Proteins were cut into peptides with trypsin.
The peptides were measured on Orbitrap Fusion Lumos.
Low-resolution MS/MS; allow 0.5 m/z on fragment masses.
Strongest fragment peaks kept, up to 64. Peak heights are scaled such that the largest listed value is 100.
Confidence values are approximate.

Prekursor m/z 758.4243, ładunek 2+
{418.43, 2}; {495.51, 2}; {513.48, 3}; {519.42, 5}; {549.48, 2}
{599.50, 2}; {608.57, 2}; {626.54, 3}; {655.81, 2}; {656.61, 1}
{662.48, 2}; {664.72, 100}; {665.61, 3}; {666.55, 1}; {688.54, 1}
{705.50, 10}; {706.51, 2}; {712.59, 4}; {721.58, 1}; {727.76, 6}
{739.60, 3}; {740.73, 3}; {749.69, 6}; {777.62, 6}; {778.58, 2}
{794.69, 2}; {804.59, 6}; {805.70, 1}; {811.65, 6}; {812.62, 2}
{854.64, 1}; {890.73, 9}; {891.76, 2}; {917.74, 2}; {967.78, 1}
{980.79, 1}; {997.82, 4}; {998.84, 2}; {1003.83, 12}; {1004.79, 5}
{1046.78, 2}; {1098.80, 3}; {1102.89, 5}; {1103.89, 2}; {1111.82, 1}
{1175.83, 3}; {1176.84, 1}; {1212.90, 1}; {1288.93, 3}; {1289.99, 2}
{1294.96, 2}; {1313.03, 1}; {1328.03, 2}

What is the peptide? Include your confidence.
TSPQVILDLMTLGK (99%)

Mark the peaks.
418.43 = y4, 513.48 = b5, 549.48 = y5, 626.54 = b6, 662.48 = y6, 664.72 = y12²⁺, 739.60 = b7, 749.69 = precursor-H2O²⁺, 777.62 = y7, 778.58 = y7 isotope, 854.64 = b8, 890.73 = y8, 891.76 = y8 isotope, 967.78 = b9, 1003.83 = y9, 1004.79 = y9 isotope, 1098.80 = b10, 1102.89 = y10, 1103.89 = y10 isotope

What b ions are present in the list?
b5, b6, b7, b8, b9 and b10.

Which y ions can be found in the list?
y4, y5, y6, y7, y8, y9, y10 and y12.